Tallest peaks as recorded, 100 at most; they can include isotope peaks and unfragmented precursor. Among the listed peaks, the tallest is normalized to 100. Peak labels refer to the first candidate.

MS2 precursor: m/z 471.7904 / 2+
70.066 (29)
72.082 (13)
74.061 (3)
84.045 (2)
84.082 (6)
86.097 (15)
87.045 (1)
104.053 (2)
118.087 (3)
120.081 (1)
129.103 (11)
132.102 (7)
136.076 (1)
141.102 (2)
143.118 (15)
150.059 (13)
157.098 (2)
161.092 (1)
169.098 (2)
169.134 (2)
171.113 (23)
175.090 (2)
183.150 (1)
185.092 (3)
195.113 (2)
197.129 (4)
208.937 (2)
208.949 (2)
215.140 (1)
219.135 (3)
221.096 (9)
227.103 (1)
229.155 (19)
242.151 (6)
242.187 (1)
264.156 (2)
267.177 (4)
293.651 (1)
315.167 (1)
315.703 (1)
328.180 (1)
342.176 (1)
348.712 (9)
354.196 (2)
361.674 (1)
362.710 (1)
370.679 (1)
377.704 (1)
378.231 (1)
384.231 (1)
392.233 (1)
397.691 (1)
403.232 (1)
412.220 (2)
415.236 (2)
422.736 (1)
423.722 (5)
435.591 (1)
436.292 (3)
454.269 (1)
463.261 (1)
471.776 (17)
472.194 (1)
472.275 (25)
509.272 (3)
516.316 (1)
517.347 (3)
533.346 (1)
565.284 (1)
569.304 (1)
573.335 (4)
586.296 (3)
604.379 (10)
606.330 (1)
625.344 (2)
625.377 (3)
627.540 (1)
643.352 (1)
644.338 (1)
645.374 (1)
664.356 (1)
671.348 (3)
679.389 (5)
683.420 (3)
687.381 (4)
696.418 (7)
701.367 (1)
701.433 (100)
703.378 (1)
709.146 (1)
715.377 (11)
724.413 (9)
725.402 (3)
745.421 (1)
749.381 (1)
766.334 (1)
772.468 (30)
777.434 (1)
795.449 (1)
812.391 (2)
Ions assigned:
517.35 → y4
604.38 → y5 +S
701.43 → y6 +P
772.47 → y7 +A
171.11 → b2 +GL
242.15 → b3 +A
129.10 → y1-18
683.42 → y6-18
143.12 → a2
141.10 → internal AP-28
157.10 → internal PS-28
169.10 → internal AP
185.09 → internal PS
70.07 → imm P
74.06 → imm T
84.08 → imm K-17
86.10 → imm L/I
Proposed sequence: GLAPSIRTK
Est. probability: 0.95
PTMs: none
Chemical formula: C41H75N13O12
Matched intensity: 51%
Protein's organism: Homo sapiens
Observed mass: 941.566 Da

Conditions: Taxonomy: Homo sapiens. Sample details: material: lung tumor tissue; clinical group: non-small cell lung carcinoma; extract: MHC class I immunoprecipitation (W6/32), eluted peptides. The peptides were measured without protease digestion. Measured on orbitrap.